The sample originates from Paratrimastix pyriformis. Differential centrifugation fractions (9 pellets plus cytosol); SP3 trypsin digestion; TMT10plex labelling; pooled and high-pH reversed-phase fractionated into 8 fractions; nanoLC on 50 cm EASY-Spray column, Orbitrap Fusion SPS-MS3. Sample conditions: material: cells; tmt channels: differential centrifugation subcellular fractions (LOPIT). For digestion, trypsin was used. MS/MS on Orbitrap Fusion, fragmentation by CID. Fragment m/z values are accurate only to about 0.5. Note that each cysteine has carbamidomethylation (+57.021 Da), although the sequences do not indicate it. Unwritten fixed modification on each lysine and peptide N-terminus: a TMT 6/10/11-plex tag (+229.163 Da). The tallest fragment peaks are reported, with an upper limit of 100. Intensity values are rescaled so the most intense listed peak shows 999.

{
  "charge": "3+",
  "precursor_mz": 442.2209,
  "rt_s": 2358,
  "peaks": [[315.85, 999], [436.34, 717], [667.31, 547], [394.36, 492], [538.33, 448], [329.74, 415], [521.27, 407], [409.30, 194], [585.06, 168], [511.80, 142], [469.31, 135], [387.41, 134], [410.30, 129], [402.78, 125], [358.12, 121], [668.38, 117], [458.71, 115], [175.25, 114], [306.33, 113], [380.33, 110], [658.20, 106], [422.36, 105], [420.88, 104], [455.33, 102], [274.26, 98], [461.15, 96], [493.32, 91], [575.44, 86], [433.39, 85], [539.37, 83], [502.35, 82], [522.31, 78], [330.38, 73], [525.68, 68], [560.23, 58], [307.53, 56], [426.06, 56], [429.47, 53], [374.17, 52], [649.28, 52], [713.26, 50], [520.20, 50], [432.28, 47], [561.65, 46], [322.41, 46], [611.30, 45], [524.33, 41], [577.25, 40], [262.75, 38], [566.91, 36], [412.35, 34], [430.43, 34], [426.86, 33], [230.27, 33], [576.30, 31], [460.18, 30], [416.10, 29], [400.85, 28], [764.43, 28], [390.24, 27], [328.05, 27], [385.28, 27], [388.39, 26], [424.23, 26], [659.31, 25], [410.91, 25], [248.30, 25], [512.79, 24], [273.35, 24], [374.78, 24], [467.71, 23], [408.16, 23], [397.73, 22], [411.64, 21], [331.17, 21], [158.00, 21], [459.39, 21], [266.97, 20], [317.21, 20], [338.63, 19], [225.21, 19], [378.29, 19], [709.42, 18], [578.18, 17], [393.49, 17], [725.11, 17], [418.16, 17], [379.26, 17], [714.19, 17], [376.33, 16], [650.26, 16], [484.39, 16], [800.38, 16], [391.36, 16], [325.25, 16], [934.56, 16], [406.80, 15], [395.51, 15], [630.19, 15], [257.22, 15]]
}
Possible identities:
1) QYHEESFR (0.99)
Modified residues: only the fixed ones
Theoretical neutral mass: 1323.6411 Da
Intensity explained: 48%
Bonds covered: 7 of 7
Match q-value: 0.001
Protein match: Pre-mRNA-splicing factor SYF1 (PAPYR_5977, A0ABQ8ULS6)
Position in protein: 505-512
Organism: Paratrimastix pyriformis
Residues the ladder does not order: none
Assigned peaks: 175.25 (y1); 329.74 (b3++); 358.12 (b1); 394.36 (b4++); 402.78 (y6++); 409.30 (y3); 436.34 (precursor-H2O+++); 458.71 (b5++); 493.32 (a2 or b6-H2O++); 502.35 (b6++); 521.27 (b2); 522.31 (b2 M+1); 538.33 (y4); 539.37 (y4 M+1); 658.20 (b3); 659.31 (b3 M+1); 667.31 (y5); 668.38 (y5 M+1)